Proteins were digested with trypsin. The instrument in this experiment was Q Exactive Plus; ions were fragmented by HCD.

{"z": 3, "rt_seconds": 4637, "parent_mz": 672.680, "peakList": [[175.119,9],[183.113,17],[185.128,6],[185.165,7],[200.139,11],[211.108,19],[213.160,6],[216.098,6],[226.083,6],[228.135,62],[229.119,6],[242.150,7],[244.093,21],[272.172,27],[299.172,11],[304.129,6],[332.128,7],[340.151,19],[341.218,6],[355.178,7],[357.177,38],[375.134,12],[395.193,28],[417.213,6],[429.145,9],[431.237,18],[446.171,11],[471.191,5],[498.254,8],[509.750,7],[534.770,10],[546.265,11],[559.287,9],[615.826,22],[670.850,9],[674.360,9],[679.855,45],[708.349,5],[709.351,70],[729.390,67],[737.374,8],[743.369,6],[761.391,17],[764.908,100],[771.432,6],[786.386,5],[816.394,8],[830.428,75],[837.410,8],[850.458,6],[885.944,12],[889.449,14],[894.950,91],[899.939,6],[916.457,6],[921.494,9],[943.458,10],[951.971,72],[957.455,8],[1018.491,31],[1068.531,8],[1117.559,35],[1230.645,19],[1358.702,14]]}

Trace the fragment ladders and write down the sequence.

Precursor record: m/z 672.680 | charge 3+ | neutral mass 2015.018 Da.

Here is the y series, read from the C-terminus and starting from water plus a proton (19.018):
y1 175.119: +156.101 = R
y3 431.237: +256.118 = a gap consistent with Q + Q
y4 546.265: +115.028 = D
y5 674.360: +128.095 = K
y6 761.391: +87.031 = S
y7 889.449: +128.058 = Q
y8 1018.491: +129.042 = E
y9 1117.559: +99.068 = V
y10 1230.645: +113.086 = L/I
y11 1358.702: +128.057 = Q
Subtracting the last y ion from MH+: 657.32 = a stretch that the mass alone does not identify

With a proton (1.007) as the starting point, the b ladder from the N-terminus reads:
b2 228.135: +227.128 = a gap that fits A + R, or L/I + N, or Q + V (order open)
b3 357.177: +129.042 = E
b ion 786.386: +429.209 = a stretch that the mass alone does not identify

From b 357.177, y 1358.702 and the neutral mass: 301.15 = a stretch that the mass alone does not identify

So far the sequence reads [gap 227.128]E[gap 301.15]QLVEQSKD[gap 256.118]R, with masses in place of the unread parts. Mass does not tell L from I, so L stands for either.

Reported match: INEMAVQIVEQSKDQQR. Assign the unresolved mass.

227.128: IN, 227.127 by calculation
301.15: MAV, 301.146 by calculation
256.118: QQ, 256.117 by calculation
Calculated mass 2015.011 Da; observed 2015.018 Da.

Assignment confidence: 99%
Assigned peaks: 175.119 is y1 +R, 431.237 is y3 +QQ, 546.265 is y4 +D, 674.360 is y5 +K, 761.391 is y6 +S, 889.449 is y7 +Q, 1018.491 is y8 +E, 509.750 is y8^2+, 1117.559 is y9 +V, 559.287 is y9^2+, 1230.645 is y10 +I, 615.826 is y10^2+, 1358.702 is y11 +Q, 679.855 is y11^2+, 729.390 is y12^2+ +V, 764.908 is y13^2+ +A, 830.428 is y14^2+ +M, 894.950 is y15^2+ +E, 951.971 is y16^2+ +N, 228.135 is b2 +IN, 357.177 is b3 +E, 786.386 is b7, 670.850 is y11-H2O^2+, 885.944 is y15-H2O^2+, 943.458 is y16-NH3^2+, 211.108 is b2-NH3, 340.151 is b3-NH3, 471.191 is b4-NH3, 200.139 is a2, 185.165 is IV-CO internal, 213.160 is IV internal, 216.098 is QS internal, 226.083 is NE-H2O internal, 229.119 is VE internal, 242.150 is QI internal, 244.093 is NE internal, 299.172 is AVQ internal, 332.128 is EMA internal, 341.218 is VQI internal, 375.134 is NEM internal, 446.171 is NEMA internal